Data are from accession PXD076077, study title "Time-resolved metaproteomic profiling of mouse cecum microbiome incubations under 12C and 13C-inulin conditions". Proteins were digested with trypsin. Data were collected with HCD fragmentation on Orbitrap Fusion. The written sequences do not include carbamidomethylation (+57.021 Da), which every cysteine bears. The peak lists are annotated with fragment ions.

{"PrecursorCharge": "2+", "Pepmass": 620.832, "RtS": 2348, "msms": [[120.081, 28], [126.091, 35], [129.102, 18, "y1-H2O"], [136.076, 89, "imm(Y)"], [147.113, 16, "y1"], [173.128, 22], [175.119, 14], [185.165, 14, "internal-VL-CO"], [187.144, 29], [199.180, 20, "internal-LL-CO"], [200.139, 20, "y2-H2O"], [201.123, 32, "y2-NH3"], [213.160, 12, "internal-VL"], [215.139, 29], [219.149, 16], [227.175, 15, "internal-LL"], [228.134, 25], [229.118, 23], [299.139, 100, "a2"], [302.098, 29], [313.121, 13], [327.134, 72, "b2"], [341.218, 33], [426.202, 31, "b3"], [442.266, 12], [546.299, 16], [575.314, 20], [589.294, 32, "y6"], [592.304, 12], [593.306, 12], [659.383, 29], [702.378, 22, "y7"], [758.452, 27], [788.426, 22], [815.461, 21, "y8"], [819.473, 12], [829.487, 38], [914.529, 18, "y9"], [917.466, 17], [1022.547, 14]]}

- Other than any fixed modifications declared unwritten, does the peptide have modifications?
  No reportable modification.

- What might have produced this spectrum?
  #1 YYVLLGAQDAK [high, 99%]

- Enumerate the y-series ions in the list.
  y1, y6, y7, y8 and y9.

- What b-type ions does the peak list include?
  b2 and b3.

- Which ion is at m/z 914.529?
  m/z 914.529 = y9; the last 9 residues (VLLGAQDAK), charge 1+.

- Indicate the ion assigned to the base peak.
  That peak, m/z 299.139, is a2: the first 2 residues (YY), charge 1+, minus CO.